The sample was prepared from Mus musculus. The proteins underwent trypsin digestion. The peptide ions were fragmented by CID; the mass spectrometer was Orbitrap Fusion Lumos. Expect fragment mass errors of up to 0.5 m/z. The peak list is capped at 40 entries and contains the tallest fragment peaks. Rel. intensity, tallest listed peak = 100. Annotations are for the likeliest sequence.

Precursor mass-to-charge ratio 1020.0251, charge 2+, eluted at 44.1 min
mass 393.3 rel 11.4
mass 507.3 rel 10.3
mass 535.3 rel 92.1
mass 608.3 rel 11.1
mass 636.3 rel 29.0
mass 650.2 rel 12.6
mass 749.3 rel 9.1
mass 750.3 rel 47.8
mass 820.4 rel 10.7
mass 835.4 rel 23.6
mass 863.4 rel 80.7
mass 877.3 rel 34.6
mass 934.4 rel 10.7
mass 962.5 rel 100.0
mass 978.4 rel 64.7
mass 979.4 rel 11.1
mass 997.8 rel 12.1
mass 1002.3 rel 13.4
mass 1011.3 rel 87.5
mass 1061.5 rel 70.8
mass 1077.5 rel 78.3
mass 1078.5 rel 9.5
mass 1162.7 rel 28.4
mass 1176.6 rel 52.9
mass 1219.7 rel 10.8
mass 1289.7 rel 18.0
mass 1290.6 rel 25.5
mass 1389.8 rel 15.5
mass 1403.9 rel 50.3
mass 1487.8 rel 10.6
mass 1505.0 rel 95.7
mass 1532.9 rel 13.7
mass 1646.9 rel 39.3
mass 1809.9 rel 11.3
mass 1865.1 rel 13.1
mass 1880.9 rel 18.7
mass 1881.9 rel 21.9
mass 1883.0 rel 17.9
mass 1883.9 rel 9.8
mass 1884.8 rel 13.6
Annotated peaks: 535.3: y4, 650.2: y5 +D, 749.3: y6 +V, 820.4: y7 +A, 877.3: y8 +G, 978.4: y9 +T, 1077.5: y10 +V, 1176.6: y11 +V, 1289.7: y12 +L, 1403.9: y13 +N, 1532.9: y14 +E, 1646.9: y15 +N, 393.3: b1 +(tmt)-Y, 507.3: b2 +N, 636.3: b3 +E, 750.3: b4 +N, 863.4: b5 +L, 962.5: b6 +V, 1061.5: b7 +V, 1162.7: b8 +T, 1219.7: b9 +G, 1290.6: b10 +A, 1389.8: b11 +V, 1505.0: b12 +D, 1865.1: b15 +C(cam)SL, 1487.8: b12-NH3, 608.3: a3, 835.4: a5, 934.4: a6, 1011.3: precursor-H2O^2, 979.4: y9+i, 1078.5: y10+i
Best match: (tmt)-YNENLVVTGAVDC(cam)SLR
Chance of being right: 0.99
Calculated mass: 2038.0356 Da | Precursor error: +0.0 ppm | Share of listed intensity explained: 91% | Bond coverage: 13 of 15 | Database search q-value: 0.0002 | Protein: Peroxisomal targeting signal 2 receptor (Pex7, P97865) | Measured neutral mass: 2038.036 Da